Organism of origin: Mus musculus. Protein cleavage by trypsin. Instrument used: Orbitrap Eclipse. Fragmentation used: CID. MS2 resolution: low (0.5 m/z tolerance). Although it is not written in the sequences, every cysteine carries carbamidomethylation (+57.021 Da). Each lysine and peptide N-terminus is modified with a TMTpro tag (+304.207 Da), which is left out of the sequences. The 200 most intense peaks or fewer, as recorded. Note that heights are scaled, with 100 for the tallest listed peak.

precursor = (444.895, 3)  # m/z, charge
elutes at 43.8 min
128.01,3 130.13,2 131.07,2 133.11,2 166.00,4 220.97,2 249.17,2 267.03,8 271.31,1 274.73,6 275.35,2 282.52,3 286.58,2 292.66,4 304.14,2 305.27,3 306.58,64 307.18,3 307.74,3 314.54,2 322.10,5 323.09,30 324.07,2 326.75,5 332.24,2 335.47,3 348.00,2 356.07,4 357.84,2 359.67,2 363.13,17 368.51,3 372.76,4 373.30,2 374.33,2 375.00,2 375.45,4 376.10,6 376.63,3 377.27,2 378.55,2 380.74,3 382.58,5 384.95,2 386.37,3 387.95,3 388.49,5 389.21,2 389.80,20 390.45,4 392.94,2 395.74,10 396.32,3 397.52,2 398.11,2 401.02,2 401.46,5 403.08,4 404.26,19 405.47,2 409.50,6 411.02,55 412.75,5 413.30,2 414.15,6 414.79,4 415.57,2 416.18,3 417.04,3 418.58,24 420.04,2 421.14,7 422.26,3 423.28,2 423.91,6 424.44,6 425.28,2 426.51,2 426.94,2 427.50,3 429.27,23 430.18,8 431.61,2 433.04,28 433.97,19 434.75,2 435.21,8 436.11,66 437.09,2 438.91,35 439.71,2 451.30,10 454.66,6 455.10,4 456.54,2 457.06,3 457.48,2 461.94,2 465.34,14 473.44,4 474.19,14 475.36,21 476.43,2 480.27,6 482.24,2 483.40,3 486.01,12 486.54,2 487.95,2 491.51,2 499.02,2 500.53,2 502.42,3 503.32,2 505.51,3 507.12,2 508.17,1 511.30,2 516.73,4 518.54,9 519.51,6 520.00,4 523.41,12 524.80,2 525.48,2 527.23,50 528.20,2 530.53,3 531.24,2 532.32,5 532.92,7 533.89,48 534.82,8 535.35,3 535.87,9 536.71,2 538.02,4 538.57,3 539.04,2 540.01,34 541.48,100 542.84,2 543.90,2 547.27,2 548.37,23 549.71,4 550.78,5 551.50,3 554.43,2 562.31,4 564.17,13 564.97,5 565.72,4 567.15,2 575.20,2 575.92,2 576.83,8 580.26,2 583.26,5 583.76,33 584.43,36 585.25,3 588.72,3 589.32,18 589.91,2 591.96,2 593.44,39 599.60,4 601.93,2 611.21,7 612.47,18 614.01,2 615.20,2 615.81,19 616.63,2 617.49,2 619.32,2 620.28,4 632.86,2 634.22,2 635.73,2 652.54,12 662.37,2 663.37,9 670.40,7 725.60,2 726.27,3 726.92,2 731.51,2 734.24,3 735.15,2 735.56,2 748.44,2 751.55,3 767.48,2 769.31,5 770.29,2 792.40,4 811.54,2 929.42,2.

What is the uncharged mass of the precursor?
Neutral mass: 1331.663 Da; formula: (m/z − 1.00728) × 3.

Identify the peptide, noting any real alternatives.
* VCVEHHTF [firm]

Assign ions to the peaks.
  541.48 y4
  670.40 y5
  564.17 b2
  663.37 b3
  792.40 b4
  533.89 b6^2
  584.43 b7^2
  404.26 y3 or b1
  465.34 y7^2 or b5^2
  438.91 prec-H2O^3
  564.97 b2+i

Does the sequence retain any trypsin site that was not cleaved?
Missed cleavages: none.